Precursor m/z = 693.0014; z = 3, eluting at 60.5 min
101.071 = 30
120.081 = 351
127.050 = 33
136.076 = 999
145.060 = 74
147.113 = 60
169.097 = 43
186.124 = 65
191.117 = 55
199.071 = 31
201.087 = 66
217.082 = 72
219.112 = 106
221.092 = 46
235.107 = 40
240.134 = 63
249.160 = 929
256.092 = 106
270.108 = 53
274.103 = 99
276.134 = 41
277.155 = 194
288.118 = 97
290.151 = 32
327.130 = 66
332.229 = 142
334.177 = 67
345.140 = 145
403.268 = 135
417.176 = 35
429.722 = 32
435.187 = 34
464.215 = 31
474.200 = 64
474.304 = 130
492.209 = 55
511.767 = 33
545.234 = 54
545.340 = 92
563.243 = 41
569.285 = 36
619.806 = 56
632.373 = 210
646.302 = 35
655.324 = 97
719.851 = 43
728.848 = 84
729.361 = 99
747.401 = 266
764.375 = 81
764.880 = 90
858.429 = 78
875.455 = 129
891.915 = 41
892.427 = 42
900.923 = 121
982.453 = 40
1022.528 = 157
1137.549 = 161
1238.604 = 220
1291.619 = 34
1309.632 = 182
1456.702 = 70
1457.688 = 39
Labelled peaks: 147.113 = y1, 332.229 = y2, 403.268 = y3, 474.304 = y4, 545.340 = y5, 632.373 = y6, 747.401 = y7, 875.455 = y8, 1022.528 = y9, 511.767 = y9(2+), 1137.549 = y10, 569.285 = y10(2+), 1238.604 = y11, 619.806 = y11(2+), 1309.632 = y12, 655.324 = y12(2+), 1456.702 = y13, 728.848 = y13(2+), 764.375 = y14(2+), 900.923 = y17(2+), 982.453 = y18(2+), 277.155 = b2, 334.177 = b3, 858.429 = y8-17, 429.722 = y8-17(2+), 1291.619 = y12-18, 719.851 = y13-18(2+), 891.915 = y17-18(2+), 249.160 = a2, 127.050 = int(GS-18), 145.060 = int(GS), 191.117 = int(AF-28), 199.071 = int(SE-18), 201.087 = int(EA), 217.082 = int(SE), 219.112 = int(AF), 221.092 = int(YG), 256.092 = int(GSE-18), 270.108 = int(SEA-18), 274.103 = int(GSE), 276.134 = int(FQ), 288.118 = int(SEA), 290.151 = int(AFA), 345.140 = int(GSEA), 435.187 = int(SEAF), 492.209 = int(TDFQ), 101.071 = immonium Q, 120.081 = immonium F, 136.076 = immonium Y, 764.880 = y14(2+) M+1
Peptide call: LYGSEAFATDFQDSAAAK[+57.0215]K
Chance of being right: 85%
Modified residues: carbamidomethylation on K18
Elemental formula: C92H137N23O32
Precursor error: +1.1 ppm
Share of listed intensity explained: 90%
Cleavages seen: 17 of 18
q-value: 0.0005
From protein: Alpha-1-antichymotrypsin (SERPINA3, P01011)
Position in protein: 160-178
Neutral mass: 2075.982 Da

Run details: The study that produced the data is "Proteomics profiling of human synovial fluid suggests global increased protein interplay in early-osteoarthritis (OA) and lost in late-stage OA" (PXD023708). Sample from Homo sapiens. The study profiles the synovial fluid proteome of patients with late-stage knee osteoarthritis (arthroplasty), early knee osteoarthritis (arthroscopy for degenerative meniscal tear) and deceased controls without knee osteoarthritis. It examines differential expression and protein co-expression across the groups. Samples were measured mainly by data-independent acquisition, with some data-dependent runs. Sample details: material: synovial fluid; clinical group: knee osteoarthritis. Protein cleavage by trypsin. Spectra from Q Exactive HF-X, fragmentation method HCD.